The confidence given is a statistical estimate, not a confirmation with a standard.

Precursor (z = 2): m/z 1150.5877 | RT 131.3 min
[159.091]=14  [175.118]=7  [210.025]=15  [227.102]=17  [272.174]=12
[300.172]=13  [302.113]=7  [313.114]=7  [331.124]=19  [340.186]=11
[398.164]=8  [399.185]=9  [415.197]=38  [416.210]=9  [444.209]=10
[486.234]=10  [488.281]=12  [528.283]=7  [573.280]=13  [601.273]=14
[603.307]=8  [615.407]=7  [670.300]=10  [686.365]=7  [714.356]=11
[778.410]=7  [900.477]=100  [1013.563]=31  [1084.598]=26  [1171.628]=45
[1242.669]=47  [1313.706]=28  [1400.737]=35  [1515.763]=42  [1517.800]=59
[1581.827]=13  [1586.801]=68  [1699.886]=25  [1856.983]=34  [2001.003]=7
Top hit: WLDWLADSAASALPSLDEALR
Posterior probability: 0.99
Modified residues: none
Chemical formula: C104H158N26O33
Calculated monoisotopic mass: 2299.1485 Da
Backbone bonds with an ion: 15 of 20
Taxon: Pseudomonas aeruginosa
Measured neutral mass: 2299.161 Da
Residues the ladder does not order: W1-L2, P14-L16, E18-L20
Ion assignments:
[159.091]=14(imm. W)  [175.118]=7(y1)  [210.025]=15(unassigned)  [227.102]=17(unassigned)  [272.174]=12(a2)
[300.172]=13(b2)  [302.113]=7(int DW)  [313.114]=7(unassigned)  [331.124]=19(unassigned)  [340.186]=11(unassigned)
[398.164]=8(unassigned)  [399.185]=9(unassigned)  [415.197]=38(b3)  [416.210]=9(unassigned)  [444.209]=10(unassigned)
[486.234]=10(int DWLA)  [488.281]=12(y4)  [528.283]=7(int LDWL)  [573.280]=13(a4)  [601.273]=14(b4)
[603.307]=8(y5)  [615.407]=7(unassigned)  [670.300]=10(unassigned)  [686.365]=7(a5)  [714.356]=11(b5)
[778.410]=7(unassigned)  [900.477]=100(y8)  [1013.563]=31(y9)  [1084.598]=26(y10)  [1171.628]=45(y11)
[1242.669]=47(y12)  [1313.706]=28(y13)  [1400.737]=35(y14)  [1515.763]=42(y15)  [1517.800]=59(unassigned)
[1581.827]=13(unassigned)  [1586.801]=68(y16)  [1699.886]=25(y17)  [1856.983]=34(unassigned)  [2001.003]=7(y19)

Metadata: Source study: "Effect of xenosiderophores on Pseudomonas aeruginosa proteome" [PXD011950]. The sample was prepared from Pseudomonas aeruginosa PAO1. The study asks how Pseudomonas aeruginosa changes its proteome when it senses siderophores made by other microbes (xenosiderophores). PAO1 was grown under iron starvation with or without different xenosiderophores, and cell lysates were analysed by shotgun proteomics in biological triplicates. Recorded for this sample: strain: PAO1; material: cell lysate; medium: iron-starvation medium. The proteins underwent trypsin digestion. Spectrometer: Q Exactive.